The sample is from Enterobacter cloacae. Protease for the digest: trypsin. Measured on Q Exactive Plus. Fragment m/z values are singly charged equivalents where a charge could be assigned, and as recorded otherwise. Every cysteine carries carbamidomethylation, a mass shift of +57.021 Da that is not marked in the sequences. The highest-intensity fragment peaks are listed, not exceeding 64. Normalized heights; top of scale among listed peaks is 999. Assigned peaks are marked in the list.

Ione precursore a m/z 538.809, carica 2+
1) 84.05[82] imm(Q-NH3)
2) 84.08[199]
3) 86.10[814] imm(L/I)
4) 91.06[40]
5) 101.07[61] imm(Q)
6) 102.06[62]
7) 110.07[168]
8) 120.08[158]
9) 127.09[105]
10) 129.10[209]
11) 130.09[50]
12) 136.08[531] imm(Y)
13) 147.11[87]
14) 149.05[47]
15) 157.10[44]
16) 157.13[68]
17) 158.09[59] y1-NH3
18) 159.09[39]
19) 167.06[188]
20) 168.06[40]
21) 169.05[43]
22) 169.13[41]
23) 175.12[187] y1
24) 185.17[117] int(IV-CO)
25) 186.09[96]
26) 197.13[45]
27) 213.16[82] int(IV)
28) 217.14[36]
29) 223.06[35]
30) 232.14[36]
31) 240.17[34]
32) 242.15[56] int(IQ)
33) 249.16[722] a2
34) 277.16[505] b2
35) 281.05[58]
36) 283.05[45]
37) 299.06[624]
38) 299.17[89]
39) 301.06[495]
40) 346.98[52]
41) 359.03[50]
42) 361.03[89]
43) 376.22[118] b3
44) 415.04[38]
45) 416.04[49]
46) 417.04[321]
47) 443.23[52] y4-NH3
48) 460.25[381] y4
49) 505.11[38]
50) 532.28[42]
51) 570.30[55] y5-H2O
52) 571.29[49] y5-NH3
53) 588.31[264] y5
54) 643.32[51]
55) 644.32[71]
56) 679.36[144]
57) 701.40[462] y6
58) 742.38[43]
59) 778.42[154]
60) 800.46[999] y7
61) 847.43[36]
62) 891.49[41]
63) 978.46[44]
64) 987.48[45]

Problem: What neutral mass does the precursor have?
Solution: Result 1075.603 Da; calc: (m/z − 1.00728) × 2.

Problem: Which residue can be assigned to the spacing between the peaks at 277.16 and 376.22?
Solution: Difference 99.06, in line with valine (V) (residue mass 99.07).

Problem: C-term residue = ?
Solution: It is arginine (R).

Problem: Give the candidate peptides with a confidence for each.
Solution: YIVIQPTSR [very high, 99%]

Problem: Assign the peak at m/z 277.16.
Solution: The identity of the m/z 277.16 peak is b2: the first 2 residues (YI), charge 1+.